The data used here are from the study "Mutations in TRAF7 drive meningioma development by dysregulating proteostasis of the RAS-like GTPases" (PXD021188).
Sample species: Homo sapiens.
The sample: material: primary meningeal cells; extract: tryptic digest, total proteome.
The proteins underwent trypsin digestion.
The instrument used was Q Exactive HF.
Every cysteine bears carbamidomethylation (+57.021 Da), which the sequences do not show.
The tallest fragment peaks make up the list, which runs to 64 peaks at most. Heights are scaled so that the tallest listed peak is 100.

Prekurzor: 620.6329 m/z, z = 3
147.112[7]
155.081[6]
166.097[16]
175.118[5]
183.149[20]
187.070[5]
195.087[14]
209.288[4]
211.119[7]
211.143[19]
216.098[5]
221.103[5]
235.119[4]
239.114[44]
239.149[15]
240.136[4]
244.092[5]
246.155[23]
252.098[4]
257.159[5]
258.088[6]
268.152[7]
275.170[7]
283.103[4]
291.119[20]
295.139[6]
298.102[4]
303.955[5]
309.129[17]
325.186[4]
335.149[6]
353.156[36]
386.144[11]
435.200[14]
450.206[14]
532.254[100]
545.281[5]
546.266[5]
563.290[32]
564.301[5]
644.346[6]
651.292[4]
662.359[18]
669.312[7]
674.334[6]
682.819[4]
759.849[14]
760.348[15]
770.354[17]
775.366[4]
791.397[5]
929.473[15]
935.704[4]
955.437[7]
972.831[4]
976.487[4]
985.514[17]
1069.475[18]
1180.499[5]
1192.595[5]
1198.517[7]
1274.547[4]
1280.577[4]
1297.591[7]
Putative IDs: {"HTNPIVENGQTHPCQK": "99%"}
Calculated monoisotopic mass: 1858.8744 Da
Mass error: +1.3 ppm
Bonds covered: 13 of 15
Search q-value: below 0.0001
From protein: Transportin-3 (TNPO3, Q9Y5L0)
Order not fixed by the main ion series: H1-T2, G9-Q10
Marked peaks:
147.112,y1
275.170,y2
435.200,y3
532.254,y4
669.312,y5
770.354,y6
955.437,y8
1069.475,y9
1198.517,y10
1297.591,y11
239.114,b2
353.156,b3
450.206,b4
563.290,b5
662.359,b6
791.397,b7
257.159,y2-H2O
1180.499,y10-H2O
1280.577,y11-NH3
221.103,b2-H2O
335.149,b3-H2O
545.281,b5-H2O
546.266,b5-NH3
644.346,b6-H2O
211.119,a2
183.149,int. PI-CO
211.143,int. PI
216.098,int. TN
235.119,int. HP
244.092,int. EN
258.088,int. PC
325.186,int. NPI
386.144,int. PCQ